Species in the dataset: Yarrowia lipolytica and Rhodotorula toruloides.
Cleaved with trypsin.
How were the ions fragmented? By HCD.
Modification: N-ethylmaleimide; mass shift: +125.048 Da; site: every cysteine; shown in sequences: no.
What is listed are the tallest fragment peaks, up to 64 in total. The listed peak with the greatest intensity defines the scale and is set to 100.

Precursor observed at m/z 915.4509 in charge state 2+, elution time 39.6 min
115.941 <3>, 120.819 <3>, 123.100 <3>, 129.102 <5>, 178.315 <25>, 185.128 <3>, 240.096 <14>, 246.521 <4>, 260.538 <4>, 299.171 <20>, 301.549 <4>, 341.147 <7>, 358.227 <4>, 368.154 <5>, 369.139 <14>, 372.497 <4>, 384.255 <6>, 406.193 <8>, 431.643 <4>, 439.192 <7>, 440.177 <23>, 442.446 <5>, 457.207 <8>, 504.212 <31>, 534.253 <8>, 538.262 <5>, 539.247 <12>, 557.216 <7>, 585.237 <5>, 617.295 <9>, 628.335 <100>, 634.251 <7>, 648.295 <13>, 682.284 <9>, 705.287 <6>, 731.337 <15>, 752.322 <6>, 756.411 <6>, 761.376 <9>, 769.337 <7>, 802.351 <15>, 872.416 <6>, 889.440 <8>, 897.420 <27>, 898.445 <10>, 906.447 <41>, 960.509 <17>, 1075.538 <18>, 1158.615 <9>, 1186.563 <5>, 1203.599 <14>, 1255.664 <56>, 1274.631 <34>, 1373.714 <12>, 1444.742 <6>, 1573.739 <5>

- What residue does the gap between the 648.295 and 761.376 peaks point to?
  It works out to 113.081, which fits leucine or isoleucine (L/I) (residue mass 113.084).

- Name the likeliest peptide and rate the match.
  QQEAVAQSVQLNGASDGK (99%)

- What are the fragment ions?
  - y4, 406.19
- y6, 534.25
- y7, 648.30
- y8, 761.38
- y9, 889.44
- y11, 1075.54
- y12, 1203.60
- y13, 1274.63
- y14, 1373.71
- y15, 1444.74
- b4, 457.21
- y1-H2O, 129.10
- y9-NH3, 872.42
- y12-NH3, 1186.56
- b2-NH3, 240.10
- b3-H2O, 368.15
- b3-NH3, 369.14
- b4-H2O, 439.19
- b4-NH3, 440.18
- b5-H2O, 538.26
- b5-NH3, 539.25
- p-H2O(2+), 906.45
- internal VAQ, 299.17

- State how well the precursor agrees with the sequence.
  The theoretical m/z is 915.4530, which gives an error of -2.3 ppm.

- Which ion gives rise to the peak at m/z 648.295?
  The ion observed at m/z 648.295 is y7. It represents the last 7 residues (NGASDGK), charge 1+.

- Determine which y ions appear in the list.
  y4, y6, y7, y8, y9, y11, y12, y13, y14 and y15.

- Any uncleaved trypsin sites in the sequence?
  None.